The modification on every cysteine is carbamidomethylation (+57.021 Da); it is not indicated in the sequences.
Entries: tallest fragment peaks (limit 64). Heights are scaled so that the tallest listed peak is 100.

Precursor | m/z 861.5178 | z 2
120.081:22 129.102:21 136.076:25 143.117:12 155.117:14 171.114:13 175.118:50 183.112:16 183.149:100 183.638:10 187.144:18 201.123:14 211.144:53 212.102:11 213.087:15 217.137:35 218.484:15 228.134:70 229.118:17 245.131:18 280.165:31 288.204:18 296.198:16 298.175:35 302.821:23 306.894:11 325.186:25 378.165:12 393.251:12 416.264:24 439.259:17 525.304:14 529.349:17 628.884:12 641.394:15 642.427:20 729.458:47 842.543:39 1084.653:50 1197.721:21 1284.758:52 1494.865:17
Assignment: INPLSLNQLSLIQIR
Estimated probability: 99%
Calculated mass: 1721.0200 Da; Intensity explained: 66%; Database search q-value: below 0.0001; From protein: phosphoenolpyruvate--glycerone phosphotransferase (dhaM, B4EW92); Residues: 196-210; Observed mass: 1721.021 Da; Order taken from the database: I1-N2, N7-Q8
Peak assignments: 175.118 y(1) +R, 288.204 y(2) +I, 416.264 y(3) +Q, 529.349 y(4) +I, 642.427 y(5) +L, 729.458 y(6) +S, 842.543 y(7) +L, 1084.653 y(9) +NQ, 1197.721 y(10) +L, 1284.758 y(11) +S, 228.134 b(2) +IN, 325.186 b(3) +P, 525.304 b(5) +LS, 183.112 internal LS-H2O, 183.149 internal PL-CO, 201.123 internal LS, 211.144 internal PL, 212.102 internal NP, 280.165 internal PLS-H2O, 298.175 internal PLS

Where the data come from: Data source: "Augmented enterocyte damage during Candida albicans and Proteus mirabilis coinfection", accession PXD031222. Species listed for the study: Candida albicans and Proteus mirabilis HI4320. Sample details: strain: HI4320; medium: KBM cell culture medium; treatment: none (unconditioned medium); time: 5 h. enzyme=trypsin. The spectra were recorded on Q Exactive HF.